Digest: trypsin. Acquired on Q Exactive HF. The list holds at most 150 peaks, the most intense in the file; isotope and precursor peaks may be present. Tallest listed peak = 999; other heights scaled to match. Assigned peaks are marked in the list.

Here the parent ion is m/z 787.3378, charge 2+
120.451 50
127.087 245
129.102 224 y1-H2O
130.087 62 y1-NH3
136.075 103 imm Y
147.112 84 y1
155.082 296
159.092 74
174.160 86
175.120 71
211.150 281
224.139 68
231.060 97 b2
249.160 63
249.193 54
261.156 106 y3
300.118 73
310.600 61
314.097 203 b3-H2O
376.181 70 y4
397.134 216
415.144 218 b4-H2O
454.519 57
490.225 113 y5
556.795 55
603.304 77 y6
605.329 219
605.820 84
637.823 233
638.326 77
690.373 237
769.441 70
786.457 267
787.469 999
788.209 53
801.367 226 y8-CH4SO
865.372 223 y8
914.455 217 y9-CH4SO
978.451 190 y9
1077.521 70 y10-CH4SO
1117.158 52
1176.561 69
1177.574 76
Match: DDTTYIDM[Oxidation]LNDGGK
Posterior probability: 99%
Chemical formula: C64H100N16O28S | Precursor mass error: -0.2 ppm | Intensity explained: 35% | Cleavages seen: 8 of 13 | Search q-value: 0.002 | Precursor neutral mass: 1572.661 Da | Residues the ladder does not order: T3-Y5, D7-M8